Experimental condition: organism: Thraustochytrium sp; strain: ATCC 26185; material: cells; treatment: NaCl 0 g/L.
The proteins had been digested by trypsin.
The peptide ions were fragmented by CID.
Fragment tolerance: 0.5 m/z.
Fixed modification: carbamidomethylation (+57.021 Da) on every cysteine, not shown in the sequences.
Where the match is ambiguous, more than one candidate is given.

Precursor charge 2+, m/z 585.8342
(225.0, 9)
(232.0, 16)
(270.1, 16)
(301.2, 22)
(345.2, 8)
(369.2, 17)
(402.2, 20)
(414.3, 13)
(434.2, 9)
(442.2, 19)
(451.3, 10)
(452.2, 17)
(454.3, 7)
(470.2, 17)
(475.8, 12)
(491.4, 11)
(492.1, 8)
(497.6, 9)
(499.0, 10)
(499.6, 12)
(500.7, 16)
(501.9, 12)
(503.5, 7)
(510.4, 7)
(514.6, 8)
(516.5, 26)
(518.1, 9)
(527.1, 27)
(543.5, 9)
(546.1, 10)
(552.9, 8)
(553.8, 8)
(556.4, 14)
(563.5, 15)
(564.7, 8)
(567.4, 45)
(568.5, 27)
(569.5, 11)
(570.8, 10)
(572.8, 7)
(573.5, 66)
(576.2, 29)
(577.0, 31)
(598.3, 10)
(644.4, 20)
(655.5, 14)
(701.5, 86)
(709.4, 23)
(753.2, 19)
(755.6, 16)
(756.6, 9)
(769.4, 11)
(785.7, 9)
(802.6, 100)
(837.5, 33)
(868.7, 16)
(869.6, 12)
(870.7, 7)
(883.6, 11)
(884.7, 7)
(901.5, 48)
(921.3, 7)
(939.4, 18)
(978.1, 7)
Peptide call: VAVVTGAGNGLGR
Estimated confidence: 99%
Formula: C49H87N17O16; Theoretical neutral mass: 1169.6517 Da; Neutral mass: 1169.654 Da; Residues whose order the peaks leave open: V1-V3, G12-R13
Fragment assignments: 232.0 = y2; 345.2 = y3; 402.2 = y4; 573.5 = y6; 644.4 = y7; 701.5 = y8; 802.6 = y9; 901.5 = y10; 451.3 = y10++; 270.1 = b3; 369.2 = b4; 470.2 = b5; 598.3 = b7; 655.5 = b8; 769.4 = b9; 939.4 = b11; 452.2 = b5-H2O; 921.3 = b11-H2O; 442.2 = a5 or y10-H2O++; 577.0 = p-H2O++